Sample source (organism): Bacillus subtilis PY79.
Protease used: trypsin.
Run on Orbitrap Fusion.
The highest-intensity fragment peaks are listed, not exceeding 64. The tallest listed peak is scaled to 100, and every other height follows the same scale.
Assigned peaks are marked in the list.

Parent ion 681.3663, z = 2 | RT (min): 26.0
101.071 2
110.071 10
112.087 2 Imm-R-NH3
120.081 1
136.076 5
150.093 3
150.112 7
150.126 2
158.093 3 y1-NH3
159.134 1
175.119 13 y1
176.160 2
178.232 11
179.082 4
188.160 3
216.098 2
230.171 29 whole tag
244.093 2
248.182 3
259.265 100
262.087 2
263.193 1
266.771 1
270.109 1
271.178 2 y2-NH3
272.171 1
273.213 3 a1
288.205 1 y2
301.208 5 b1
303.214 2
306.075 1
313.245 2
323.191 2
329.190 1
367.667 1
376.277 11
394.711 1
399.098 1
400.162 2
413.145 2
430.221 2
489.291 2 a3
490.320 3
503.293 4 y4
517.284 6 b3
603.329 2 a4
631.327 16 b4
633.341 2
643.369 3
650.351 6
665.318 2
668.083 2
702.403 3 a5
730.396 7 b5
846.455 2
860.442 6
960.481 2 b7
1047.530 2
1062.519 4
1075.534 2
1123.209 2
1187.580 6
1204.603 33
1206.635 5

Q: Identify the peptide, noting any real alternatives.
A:
1) [+229.1629]-ASENVETNIR - 99%

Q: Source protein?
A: Polyisoprenyl-teichoic acid--peptidoglycan teichoic acid transferase TagV (tagV, P96499), residues 262 to 271.